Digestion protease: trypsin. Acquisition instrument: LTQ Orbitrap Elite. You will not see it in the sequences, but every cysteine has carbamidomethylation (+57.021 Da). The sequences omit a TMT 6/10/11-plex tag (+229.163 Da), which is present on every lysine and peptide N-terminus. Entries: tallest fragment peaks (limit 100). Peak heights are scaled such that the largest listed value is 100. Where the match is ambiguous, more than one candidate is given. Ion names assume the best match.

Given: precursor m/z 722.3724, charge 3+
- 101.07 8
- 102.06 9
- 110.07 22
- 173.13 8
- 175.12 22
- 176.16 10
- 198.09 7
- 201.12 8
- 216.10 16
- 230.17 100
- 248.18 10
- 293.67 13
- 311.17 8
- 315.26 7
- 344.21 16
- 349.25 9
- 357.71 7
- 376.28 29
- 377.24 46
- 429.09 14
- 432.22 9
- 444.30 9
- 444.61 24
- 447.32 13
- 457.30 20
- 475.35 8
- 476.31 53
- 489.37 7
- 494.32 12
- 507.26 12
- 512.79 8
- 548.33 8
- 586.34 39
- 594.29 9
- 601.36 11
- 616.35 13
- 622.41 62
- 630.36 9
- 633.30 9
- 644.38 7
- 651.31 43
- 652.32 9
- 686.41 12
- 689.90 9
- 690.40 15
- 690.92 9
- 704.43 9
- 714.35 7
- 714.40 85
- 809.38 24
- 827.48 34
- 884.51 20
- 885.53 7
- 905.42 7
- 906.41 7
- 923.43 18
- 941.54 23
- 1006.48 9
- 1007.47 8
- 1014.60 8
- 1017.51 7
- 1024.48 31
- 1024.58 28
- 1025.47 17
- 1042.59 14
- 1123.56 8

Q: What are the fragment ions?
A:
101.07 → immonium Q
102.06 → immonium E
175.12 → y1+
198.09 → internal GGT-H2O
216.10 → internal GGT
230.17 → tag ion
344.21 → b1+
432.22 → y4-H2O+
457.30 → b2+
507.26 → y5+
586.34 → b3+
594.29 → y6+
633.30 → y7-H2O+
651.31 → y7+
714.40 → b4+
809.38 → y9+
827.48 → b5+
884.51 → b6+

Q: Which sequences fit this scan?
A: NLEQLGGTVTNSAGSGTSSR (confidence 99%)

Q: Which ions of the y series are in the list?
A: y1, y5, y6, y7 and y9.

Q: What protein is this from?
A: Syntaxin-binding protein 2 (Stxbp2, Q62753), residues 440 to 459.